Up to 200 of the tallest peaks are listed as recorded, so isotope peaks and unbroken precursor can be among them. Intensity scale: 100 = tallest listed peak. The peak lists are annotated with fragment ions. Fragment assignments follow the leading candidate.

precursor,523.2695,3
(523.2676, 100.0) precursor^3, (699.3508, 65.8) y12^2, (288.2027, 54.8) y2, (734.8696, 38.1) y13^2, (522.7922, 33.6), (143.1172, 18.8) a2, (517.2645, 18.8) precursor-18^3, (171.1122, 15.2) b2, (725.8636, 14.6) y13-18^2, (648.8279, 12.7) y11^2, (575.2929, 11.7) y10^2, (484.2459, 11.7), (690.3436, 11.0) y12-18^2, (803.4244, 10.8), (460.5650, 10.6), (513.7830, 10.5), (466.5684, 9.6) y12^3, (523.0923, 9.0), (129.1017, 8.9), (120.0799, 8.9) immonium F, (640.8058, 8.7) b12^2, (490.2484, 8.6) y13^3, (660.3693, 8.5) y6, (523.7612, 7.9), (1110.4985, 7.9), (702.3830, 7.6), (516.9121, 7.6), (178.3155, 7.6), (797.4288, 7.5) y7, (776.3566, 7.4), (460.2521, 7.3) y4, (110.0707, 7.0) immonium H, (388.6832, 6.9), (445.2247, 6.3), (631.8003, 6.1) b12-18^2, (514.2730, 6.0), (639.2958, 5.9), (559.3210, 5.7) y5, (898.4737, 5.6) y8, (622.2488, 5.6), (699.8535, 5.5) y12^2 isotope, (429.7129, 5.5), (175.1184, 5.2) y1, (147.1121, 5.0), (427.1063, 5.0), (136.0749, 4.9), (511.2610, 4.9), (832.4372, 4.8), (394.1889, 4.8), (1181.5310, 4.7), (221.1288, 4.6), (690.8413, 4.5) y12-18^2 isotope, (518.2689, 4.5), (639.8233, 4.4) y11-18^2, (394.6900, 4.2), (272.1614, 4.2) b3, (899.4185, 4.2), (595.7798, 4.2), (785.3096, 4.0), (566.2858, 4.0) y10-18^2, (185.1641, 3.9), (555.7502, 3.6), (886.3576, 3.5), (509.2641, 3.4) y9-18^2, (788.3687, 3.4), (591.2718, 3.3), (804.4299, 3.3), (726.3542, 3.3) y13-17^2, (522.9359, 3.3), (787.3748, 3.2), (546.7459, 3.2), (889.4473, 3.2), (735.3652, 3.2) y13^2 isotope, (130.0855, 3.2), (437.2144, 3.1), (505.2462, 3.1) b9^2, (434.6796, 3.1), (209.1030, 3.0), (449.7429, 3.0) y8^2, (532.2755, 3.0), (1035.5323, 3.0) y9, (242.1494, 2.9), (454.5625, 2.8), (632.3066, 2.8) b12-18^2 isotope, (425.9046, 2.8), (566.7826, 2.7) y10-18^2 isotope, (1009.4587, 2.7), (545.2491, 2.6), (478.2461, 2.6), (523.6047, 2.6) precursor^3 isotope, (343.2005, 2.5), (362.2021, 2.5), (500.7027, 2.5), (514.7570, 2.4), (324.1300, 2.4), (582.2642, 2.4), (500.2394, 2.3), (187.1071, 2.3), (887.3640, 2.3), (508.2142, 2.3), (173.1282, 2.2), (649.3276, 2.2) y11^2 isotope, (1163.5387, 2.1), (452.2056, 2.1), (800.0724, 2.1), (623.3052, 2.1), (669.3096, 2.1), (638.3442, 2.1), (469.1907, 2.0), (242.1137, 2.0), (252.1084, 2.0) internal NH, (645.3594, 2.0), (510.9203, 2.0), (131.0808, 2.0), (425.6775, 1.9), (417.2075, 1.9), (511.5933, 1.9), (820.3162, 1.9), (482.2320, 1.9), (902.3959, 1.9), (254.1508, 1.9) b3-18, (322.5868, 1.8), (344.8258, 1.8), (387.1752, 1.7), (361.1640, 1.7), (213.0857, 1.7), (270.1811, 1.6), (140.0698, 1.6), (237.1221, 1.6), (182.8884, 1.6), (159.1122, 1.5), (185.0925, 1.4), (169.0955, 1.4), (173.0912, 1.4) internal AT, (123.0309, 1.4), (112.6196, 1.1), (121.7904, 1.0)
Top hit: VATFNHTHTVGDIR, 99%
Chemical formula: C68H106N22O21
Mass error: -2.3 ppm
Share of listed intensity explained: 57%
Bond coverage: 12 of 13
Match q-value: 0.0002
Observed mass: 1566.787 Da
Peptide ends: one end was not made by the enzyme

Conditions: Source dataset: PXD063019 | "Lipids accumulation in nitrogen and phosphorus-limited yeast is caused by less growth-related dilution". The study's record names Yarrowia lipolytica and Rhodotorula toruloides. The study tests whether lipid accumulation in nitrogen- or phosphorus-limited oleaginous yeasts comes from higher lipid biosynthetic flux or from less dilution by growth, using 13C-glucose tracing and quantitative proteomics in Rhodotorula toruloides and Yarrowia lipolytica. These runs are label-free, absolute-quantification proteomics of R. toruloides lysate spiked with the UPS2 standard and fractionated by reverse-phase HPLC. Recorded for this sample: strain: IFO0880; material: cells; method: label-free data-dependent acquisition, Orbitrap Fusion Lumos. Digested with trypsin. Peptide fragmentation: HCD.